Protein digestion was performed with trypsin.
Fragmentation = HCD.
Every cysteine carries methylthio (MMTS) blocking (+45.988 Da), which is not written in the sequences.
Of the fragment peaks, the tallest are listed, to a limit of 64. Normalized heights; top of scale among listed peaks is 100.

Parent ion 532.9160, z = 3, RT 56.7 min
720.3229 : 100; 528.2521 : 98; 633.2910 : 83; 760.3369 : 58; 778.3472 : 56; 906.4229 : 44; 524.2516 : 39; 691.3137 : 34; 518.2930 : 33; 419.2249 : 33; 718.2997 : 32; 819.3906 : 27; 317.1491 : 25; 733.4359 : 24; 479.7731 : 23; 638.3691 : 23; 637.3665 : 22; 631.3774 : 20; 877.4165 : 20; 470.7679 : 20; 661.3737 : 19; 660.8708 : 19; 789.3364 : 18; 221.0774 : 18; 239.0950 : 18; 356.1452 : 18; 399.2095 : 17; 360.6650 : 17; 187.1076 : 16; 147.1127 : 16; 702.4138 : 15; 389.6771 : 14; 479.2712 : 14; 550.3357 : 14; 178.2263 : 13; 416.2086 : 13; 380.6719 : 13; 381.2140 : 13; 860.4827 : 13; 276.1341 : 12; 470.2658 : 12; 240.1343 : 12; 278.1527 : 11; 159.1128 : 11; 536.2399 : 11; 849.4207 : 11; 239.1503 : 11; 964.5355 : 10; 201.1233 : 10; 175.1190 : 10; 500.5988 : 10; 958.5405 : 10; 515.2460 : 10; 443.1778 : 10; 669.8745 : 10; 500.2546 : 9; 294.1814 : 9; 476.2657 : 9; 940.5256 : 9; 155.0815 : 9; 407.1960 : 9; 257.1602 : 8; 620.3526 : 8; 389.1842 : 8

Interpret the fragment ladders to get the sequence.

The precursor sits at m/z 532.9160 with charge 3+, so the neutral mass is 1595.726 Da.

Beginning at water plus a proton (19.018), read the y ions from the C-terminus:
y1 147.1127: +128.0949 = K
y2 278.1527: +131.0400 = M
y3 407.1960: +129.0433 = E
y4 536.2399: +129.0439 = E
y5 633.2910: +97.0511 = P
y6 720.3229: +87.0319 = S
y7 819.3906: +99.0677 = V
y8 906.4229: +87.0323 = S
Step from the last y ion to MH+: 690.31 = residues left unassigned

Stepping through the b ions from the N-terminus, beginning from a proton (1.007):
b(n) 399.2095: +398.2022 = residues left unassigned
b(n) 528.2521: +129.0426 = E
b(n) 691.3137: +163.0616 = Y
b(n) 778.3472: +87.0335 = S
b(n) 877.4165: +99.0693 = V

Together the steps give <398.2022>EYSVSPEEMK, with each open stretch written as its mass.

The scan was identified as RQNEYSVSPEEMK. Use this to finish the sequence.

398.2022 = RQN (calculated 398.203)
The whole peptide comes to 1595.725 Da, against 1595.726 measured.

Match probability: 99%
Ions assigned: 147.1127 = y1 | 159.1128 = internal SV-CO | 187.1076 = internal SV | 278.1527 = y2 | 317.1491 = y5 2+ | 356.1452 = internal PEE | 360.6650 = y6 2+ | 380.6719 = b6-H2O 2+ | 389.1842 = y3-H2O | 389.6771 = b6 2+ | 399.2095 = b3 | 407.1960 = y3 | 443.1778 = internal SPEE | 500.2546 = a4 | 528.2521 = b4 | 536.2399 = y4 | 633.2910 = y5 | 691.3137 = b5 | 720.3229 = y6 | 760.3369 = b6-H2O | 778.3472 = b6 | 819.3906 = y7 | 849.4207 = a7 | 877.4165 = b7 | 906.4229 = y8